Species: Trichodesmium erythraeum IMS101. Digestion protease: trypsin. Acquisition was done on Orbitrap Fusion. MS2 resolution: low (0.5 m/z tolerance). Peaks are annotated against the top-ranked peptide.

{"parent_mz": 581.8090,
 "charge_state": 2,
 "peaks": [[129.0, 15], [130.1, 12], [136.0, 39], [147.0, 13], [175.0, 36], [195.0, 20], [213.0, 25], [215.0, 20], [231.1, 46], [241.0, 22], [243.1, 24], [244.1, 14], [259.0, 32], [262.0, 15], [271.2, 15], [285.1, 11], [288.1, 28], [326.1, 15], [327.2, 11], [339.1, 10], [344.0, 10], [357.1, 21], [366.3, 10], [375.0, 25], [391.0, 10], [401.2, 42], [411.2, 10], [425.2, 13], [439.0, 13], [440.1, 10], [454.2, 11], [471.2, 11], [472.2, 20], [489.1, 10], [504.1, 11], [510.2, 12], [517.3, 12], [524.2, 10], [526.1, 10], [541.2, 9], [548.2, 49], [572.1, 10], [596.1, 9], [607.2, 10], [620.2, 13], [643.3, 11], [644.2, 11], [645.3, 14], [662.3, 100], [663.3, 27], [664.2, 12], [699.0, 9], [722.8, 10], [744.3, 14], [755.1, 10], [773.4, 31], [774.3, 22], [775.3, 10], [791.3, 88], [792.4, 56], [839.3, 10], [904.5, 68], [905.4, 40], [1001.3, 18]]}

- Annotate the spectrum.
  y1 (175.0), y2 (288.1), y3 (401.2), y4 (548.2), y5 (662.3), y6 (791.3), y7 (904.5), y8 2+ (517.3), b2 (259.0), y5-NH3 (645.3), b2-H2O (241.0), b6-H2O (744.3), a2 (231.1), a3 (344.0), y5 M+1 (663.3), y6 M+1 (792.4), y7 M+1 (905.4)

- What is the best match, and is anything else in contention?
  EELENFLLR
Estimated probability: 99%
Alternatives: none found

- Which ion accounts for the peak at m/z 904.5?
  m/z 904.5 is identified as y7, representing the last 7 residues (LENFLLR), charge 1+.

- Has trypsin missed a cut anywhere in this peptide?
  None present.